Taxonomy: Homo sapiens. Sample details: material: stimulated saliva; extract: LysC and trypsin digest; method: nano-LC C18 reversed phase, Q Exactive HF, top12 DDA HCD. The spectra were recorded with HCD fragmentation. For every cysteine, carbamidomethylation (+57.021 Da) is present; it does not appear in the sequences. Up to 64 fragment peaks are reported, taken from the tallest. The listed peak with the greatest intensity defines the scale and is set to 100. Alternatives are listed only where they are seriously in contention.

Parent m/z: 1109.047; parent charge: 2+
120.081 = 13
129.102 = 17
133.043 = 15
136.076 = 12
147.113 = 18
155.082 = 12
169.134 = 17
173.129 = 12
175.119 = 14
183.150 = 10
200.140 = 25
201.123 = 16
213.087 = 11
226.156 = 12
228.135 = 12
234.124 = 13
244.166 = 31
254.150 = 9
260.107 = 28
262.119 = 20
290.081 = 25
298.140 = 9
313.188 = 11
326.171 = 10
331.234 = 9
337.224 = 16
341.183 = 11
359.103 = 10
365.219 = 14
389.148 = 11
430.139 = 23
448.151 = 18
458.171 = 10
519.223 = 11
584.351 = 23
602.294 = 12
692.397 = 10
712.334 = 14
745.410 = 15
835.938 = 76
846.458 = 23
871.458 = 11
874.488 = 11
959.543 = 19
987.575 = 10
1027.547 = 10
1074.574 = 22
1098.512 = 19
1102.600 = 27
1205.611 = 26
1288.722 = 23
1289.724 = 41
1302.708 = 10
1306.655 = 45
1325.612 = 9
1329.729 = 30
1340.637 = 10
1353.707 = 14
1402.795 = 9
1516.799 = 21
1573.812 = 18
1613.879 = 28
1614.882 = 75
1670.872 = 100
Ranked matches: {"VCESAPGPITMDLTGDLEALK": "high, 99%"}
PTMs: only the fixed ones
Elemental formula: C94H157N23O34S2
Explained intensity: 41%
Backbone bonds with an ion: 14 of 20
Protein match: Rho GDP-dissociation inhibitor 2 (ARHGDIB, P52566)
Organism: Homo sapiens
Neutral mass: 2216.079 Da
Peak identities:
147.113	y1
331.234	y3
745.410	y7
846.458	y8
959.543	y9
1074.574	y10
1205.611	y11
1306.655	y12
1516.799	y14
1573.812	y15
1670.872	y16
835.938	y16²⁺
871.458	y17²⁺
260.107	b2
389.148	b3
129.102	y1-H2O
458.171	b4-H2O
365.219	int. PGPI
448.151	int. CESA
133.043	immonium C(cam)